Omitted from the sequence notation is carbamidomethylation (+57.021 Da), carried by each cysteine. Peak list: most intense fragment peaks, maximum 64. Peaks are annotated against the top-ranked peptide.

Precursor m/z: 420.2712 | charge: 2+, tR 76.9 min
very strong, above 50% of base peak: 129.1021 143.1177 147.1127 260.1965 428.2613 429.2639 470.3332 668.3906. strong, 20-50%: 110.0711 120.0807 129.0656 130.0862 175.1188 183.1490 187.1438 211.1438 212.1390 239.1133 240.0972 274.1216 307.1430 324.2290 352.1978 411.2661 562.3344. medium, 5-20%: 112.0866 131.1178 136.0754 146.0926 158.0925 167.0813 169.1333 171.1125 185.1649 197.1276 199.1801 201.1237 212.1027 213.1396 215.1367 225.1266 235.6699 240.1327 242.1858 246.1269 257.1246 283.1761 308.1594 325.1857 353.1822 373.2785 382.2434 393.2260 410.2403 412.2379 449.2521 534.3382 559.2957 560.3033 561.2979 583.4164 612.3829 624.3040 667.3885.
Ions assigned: y1-H2O 129.1021; y1-NH3 130.0862; y1 147.1127; y4++ 235.6699; b2-H2O 239.1133; b2-NH3 240.0972; y2-H2O 242.1858; b2 257.1246; y2 260.1965; IPI internal 324.2290; b3-H2O 352.1978; b3-NH3 353.1822; y3 373.2785; precursor-H2O++ 411.2661; b4-H2O 449.2521; y4 470.3332; b5-H2O 562.3344; y5 583.4164
ID: QQIPILK
Chance of being right: 99%
Modifications: none | Formula: C39H70N10O10 | Calculated mass: 838.5276 Da | Error: +0.2 ppm | Cleavages seen: 5 of 6 | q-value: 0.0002 | Protein: Omega-amidase NIT2 (Nit2, Q9JHW2) | Position in protein: 256-262 | Species: Mus musculus | Neutral mass: 838.528 Da | Order taken from the database: none

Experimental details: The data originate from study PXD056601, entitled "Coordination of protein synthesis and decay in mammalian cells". Sample from Mus musculus. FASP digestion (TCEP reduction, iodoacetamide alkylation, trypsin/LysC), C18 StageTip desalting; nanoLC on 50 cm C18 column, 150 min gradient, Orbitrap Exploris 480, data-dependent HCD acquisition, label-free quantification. Protein digestion was performed with trypsin. Acquisition: HCD on Orbitrap Exploris 480.